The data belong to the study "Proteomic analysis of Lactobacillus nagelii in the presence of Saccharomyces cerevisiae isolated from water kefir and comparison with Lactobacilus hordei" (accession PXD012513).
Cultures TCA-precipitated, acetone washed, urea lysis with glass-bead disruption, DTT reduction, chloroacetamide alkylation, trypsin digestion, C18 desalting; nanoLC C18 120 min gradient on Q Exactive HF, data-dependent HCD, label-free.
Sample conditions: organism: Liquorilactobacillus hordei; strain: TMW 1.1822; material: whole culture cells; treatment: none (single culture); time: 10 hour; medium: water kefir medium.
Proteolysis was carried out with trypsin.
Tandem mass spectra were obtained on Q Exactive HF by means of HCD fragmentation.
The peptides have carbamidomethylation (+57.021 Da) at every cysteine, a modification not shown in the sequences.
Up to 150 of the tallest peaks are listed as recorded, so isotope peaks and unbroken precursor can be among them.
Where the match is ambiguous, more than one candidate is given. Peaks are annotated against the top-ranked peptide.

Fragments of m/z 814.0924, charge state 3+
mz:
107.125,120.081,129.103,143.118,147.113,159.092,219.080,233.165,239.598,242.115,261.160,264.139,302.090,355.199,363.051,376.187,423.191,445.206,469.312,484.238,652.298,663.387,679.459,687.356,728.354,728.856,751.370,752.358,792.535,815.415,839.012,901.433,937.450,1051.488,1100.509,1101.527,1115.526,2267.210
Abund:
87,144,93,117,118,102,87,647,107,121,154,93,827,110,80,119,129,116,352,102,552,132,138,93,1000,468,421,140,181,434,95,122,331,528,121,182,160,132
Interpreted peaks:
ion	m/z
y1 +K	147.113
y10	1115.526
b4	469.312
b6 +PI	679.459
b7 +I	792.535
b12++	663.387
y1-H2O	129.103
Suggested sequence: KLNIPIIAM(ox)VDTNADPDEIDVK 0.60; another sequence or form 0.40
Neutral mass: 2439.255 Da